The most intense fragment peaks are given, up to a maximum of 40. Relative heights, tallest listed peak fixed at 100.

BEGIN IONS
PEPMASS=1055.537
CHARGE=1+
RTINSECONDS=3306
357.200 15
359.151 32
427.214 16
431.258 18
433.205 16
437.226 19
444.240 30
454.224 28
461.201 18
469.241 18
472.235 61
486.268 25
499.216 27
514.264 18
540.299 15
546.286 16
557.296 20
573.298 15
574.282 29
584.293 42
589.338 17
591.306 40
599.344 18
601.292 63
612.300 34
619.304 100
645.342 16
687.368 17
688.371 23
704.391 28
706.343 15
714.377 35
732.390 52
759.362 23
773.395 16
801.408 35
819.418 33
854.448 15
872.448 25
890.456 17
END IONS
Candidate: DSVGLFLSAF, 99%
Elemental formula: C50H74N10O15; Theoretical neutral mass: 1054.5335 Da; Matched intensity: 60%; Bond coverage: 6 of 9; Species: Homo sapiens; Precursor neutral mass: 1054.530 Da; Residues whose order the peaks leave open: D1-G4
Annotation:
m/z 359.151: b4
m/z 431.258: internal GLFL
m/z 437.226: y4
m/z 444.240: a5
m/z 454.224: b5-H2O
m/z 472.235: b5
m/z 584.293: y5
m/z 591.306: a6
m/z 601.292: b6-H2O
m/z 619.304: b6
m/z 704.391: a7
m/z 714.377: b7-H2O
m/z 732.390: b7
m/z 801.408: b8-H2O
m/z 819.418: b8
m/z 872.448: b9-H2O
m/z 890.456: b9

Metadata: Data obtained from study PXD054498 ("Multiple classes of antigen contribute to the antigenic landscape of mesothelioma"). The sample analysed here came from Homo sapiens. Recorded for this sample: material: pleural effusion cells; clinical group: epithelioid malignant pleural mesothelioma; extract: HLA class I peptides (W6/32 immunoprecipitation). No protease digestion was performed before the peptides were measured. Tandem mass spectra were obtained on Bruker Daltonics timsTOF series.